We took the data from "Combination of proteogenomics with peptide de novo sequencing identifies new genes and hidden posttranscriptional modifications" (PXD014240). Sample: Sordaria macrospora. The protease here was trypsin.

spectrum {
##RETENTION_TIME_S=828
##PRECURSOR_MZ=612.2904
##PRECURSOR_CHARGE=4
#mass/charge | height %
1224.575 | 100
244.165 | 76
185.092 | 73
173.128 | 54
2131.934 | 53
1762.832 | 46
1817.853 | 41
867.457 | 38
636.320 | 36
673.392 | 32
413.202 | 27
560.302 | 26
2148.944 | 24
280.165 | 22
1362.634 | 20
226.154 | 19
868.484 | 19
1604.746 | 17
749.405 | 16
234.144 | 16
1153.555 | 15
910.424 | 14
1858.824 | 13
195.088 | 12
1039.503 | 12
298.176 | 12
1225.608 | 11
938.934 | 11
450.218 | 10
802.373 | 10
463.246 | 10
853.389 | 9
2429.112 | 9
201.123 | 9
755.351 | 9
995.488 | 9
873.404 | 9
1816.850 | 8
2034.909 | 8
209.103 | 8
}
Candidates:
#1 PSIN[Deamidated]GTNGTNGAHANGDGHINTTPK	favoured
#2 PSINGTN[Deamidated]GTNGAHANGDGHINTTPK	outside chance
#3 PSINGTNGTN[Deamidated]GAHANGDGHINTTPK	outside chance
Protein: inositol-3-phosphate synthase (SMACR_06543, A0A8S8ZXD5)
Residues: 2-26
Protein's organism: Sordaria macrospora
Measured neutral mass: 2445.132 Da
Marked peaks under the best match: 1224.575 = y12; 244.165 = y2; 185.092 = b2; 173.128 = internal SI-CO; 2131.934 = y22-NH3; 867.457 = y8; 673.392 = y6; 413.202 = b4; 560.302 = y5; 2148.944 = y22; 280.165 = b3-H2O; 226.154 = y2-H2O; 1153.555 = y11; 1858.824 = y19-NH3; 195.088 = internal GH; 1039.503 = y10; 298.176 = b3; 802.373 = y16++; 201.123 = internal SI; 209.103 = internal AH